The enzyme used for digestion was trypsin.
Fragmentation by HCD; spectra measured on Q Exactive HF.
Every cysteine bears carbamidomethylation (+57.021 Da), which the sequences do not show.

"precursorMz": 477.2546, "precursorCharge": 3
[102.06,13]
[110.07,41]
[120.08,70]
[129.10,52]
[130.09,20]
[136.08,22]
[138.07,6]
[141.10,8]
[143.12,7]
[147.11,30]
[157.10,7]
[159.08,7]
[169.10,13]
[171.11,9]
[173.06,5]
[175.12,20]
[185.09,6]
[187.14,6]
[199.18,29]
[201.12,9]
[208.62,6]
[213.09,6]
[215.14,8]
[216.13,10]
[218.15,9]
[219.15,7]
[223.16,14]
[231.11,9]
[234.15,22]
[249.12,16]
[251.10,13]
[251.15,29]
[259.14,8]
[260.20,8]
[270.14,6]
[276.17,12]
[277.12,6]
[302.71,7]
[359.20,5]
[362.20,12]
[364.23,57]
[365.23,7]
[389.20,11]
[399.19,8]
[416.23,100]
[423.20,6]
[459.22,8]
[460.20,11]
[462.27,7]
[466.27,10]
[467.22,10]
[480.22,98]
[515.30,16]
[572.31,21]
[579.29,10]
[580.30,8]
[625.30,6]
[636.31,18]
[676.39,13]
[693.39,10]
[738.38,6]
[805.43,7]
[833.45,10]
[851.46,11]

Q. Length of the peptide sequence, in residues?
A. 13 residues long.

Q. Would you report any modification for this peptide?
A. Yes, record oxidation on M11.

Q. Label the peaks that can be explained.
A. y1+ 175.12 | y2+ 276.17 | y3+ 423.20 | y4+ 480.22 | y5+ 579.29 | y6+ 636.31 | b3+ 364.23 | b6+ 693.39 | b8+ 851.46 | y2-NH3+ 259.14 | y3-CH4SO+ 359.20 | y4-CH4SO+ 416.23 | y5-CH4SO+ 515.30 | y6-CH4SO+ 572.31 | b8-H2O+ 833.45 | a2+ 199.18 | internal HITD 467.22 | immonium H 110.07

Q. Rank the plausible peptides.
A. LLHITDTGVGM[Oxidation]TR
Confidence in the match: secure, 99%
Close rivals: none

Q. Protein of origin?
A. Endoplasmin homolog (enpl-1, Q22235, Caenorhabditis elegans), residues 132 to 144.

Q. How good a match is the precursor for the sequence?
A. The calculated m/z comes out at 477.2538, for an error of +1.7 ppm.